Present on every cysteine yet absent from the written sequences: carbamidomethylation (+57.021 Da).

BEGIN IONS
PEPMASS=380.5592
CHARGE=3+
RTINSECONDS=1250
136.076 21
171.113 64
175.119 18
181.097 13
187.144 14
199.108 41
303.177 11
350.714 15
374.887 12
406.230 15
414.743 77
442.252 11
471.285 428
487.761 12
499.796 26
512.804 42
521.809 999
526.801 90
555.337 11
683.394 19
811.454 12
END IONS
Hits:
1. PTLQQLRQR: very high, 99%
Calculated mass: 1138.6571 Da | Precursor error: -1.2 ppm | Explained intensity: 92% | Cleavages seen: 6 of 8 | Observed mass: 1138.656 Da
Fragment matches: 175.119 is y1, 303.177 is y2, 350.714 is y5++, 414.743 is y6++, 471.285 is y7++, 521.809 is y8++, 199.108 is b2, 442.252 is y3-NH3, 555.337 is y4-NH3, 683.394 is y5-NH3, 811.454 is y6-NH3, 406.230 is y6-NH3++, 512.804 is y8-H2O++, 181.097 is b2-H2O, 171.113 is a2, 374.887 is p-NH3+++

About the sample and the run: Recorded for this sample: run type: standard. Fragmentation used: HCD. Source: synthetic peptides.